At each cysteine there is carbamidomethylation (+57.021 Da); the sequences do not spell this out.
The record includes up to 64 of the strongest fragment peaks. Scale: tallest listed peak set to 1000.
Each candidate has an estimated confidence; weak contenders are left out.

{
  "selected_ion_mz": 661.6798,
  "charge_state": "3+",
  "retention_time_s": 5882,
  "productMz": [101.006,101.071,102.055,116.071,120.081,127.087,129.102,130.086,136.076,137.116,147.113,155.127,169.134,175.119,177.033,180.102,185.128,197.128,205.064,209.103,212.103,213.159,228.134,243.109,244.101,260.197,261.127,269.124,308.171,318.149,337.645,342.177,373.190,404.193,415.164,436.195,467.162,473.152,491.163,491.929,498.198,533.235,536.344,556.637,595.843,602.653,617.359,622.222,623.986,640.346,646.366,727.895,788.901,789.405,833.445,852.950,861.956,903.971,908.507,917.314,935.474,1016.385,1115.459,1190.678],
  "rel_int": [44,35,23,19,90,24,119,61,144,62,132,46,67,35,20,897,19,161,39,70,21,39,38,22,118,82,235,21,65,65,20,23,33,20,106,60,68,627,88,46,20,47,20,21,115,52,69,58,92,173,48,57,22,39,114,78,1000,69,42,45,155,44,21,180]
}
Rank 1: IM[Oxidation]GPNYTPGKKEDLYLK
Match confidence: confident
Modified residues: oxidation on M2
Chemical formula: C90H143N21O27S
Error: -0.4 ppm
Share of listed intensity explained: 48%
From protein: Elongation factor 2 (EEF2, P13639)
Position in protein: 429-445
Species: Homo sapiens
Stretches of unproven order: P4-N5, P8-K10, K11-D13, L14-Y15
Matched peaks:
| m/z | ion |
|---|---|
| 147.113 | y1 |
| 260.197 | y2 |
| 536.344 | y4 |
| 908.507 | y7 |
| 1190.678 | y10 |
| 595.843 | y10++ |
| 646.366 | y11++ |
| 727.895 | y12++ |
| 833.445 | y14++ |
| 861.956 | y15++ |
| 935.474 | y16++ |
| 623.986 | y16+++ |
| 261.127 | b2 |
| 318.149 | b3 |
| 129.102 | y1-H2O |
| 130.086 | y1-NH3 |
| 852.950 | y15-H2O++ |
| 197.128 | b2-CH4SO |
| 640.346 | parent-CH4SO+++ |
| 269.124 | internal GPN |
| 102.055 | immonium E |
| 136.076 | immonium Y |

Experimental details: Source organism: Homo sapiens. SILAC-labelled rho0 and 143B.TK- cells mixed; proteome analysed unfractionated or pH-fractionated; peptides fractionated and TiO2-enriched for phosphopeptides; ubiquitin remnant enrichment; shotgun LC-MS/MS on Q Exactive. The sample: material: cells; strain: 143B.TK- and its rho0 derivative (mixed); method: SILAC labelling, Q Exactive; silac mix: rho0 cells versus parental 143B.TK- cells. Protease used: trypsin. Fragmentation = HCD.